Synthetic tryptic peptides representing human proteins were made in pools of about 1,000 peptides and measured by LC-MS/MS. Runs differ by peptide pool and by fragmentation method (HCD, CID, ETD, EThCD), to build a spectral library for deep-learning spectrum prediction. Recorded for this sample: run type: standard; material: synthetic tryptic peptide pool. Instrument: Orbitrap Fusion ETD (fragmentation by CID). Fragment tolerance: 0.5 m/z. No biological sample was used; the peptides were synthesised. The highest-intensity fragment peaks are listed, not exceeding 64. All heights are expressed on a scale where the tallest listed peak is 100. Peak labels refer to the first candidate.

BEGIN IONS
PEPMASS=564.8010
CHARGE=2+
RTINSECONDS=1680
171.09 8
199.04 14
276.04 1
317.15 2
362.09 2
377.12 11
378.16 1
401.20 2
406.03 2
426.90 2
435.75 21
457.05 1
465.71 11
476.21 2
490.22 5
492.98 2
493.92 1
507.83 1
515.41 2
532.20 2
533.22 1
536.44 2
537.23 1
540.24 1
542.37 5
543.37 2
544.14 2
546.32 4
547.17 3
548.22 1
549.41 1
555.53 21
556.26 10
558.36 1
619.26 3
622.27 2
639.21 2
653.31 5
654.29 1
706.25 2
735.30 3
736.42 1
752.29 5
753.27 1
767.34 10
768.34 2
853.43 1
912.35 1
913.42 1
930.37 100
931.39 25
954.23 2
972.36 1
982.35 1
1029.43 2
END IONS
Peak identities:
- y(7), 930.37
- y(7) M+1, 931.39
- precursor-H2O++, 555.53
- b(2), 199.04
- y(7)++, 465.71
- y(3), 377.12
- y(6), 767.34
- a(2), 171.09
- y(5), 653.31
- y(4), 490.22
- b(6), 752.29
- b(6)-NH3, 735.30
- b(5), 639.21
- b(4), 476.21
- y(8), 1029.43
- b(3), 362.09
- y(6) M+1, 768.34
- b(6) M+1, 753.27
- y(3) M+1, 378.16
- y(5) M+1, 654.29
- b(6)-NH3 M+1, 736.42
Candidate sequences:
- VVYNYITEK	99%
Modifications: none; Molecular formula: C53H81N11O16; Calculated mass: 1127.5863 Da; Mass error: +1.0 ppm; Intensity explained: 73%; Cleavages seen: 6 of 8; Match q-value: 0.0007; Observed mass: 1127.587 Da; Specificity: one end was not made by the enzyme; Residues the ladder does not order: T7-K9